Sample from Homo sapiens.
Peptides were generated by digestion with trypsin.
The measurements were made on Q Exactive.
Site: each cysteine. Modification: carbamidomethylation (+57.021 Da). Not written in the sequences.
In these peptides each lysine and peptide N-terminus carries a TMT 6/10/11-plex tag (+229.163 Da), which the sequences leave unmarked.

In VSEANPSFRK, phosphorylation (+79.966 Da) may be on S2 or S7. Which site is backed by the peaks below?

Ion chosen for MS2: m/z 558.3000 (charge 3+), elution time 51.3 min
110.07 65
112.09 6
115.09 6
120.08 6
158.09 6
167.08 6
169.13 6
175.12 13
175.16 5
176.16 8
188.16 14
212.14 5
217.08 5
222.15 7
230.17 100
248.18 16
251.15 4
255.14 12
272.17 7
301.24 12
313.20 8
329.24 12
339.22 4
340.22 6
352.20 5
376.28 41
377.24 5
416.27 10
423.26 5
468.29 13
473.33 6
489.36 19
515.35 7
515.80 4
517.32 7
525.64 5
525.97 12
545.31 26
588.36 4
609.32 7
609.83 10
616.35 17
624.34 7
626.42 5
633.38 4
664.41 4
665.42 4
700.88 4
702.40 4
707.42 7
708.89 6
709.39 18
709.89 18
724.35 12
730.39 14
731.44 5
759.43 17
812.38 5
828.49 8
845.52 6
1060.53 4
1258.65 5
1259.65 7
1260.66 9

Looking at b3 at 545.31, b4 at 616.35 and b5 at 730.39, the match is with S7, not with S2. The modified site is S7, giving VSEANPS[+79.9663]FRK.

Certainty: firm, 99%
Assignments: {"y1": 376.28, "y3²⁺": 340.22, "b1": 329.24, "b2": 416.27, "b3": 545.31, "b4": 616.35, "b5": 730.39, "y2-NH3": 515.35, "y5-H3PO4": 845.52, "y5-H3PO4²⁺": 423.26, "y7-H3PO4²⁺": 515.80, "a1": 301.24, "a3": 517.32, "a4": 588.36, "a5": 702.40, "prec-H3PO4³⁺": 525.64, "R-NH3 immonium": 112.09, "F immonium": 120.08, "intact tag": 230.17}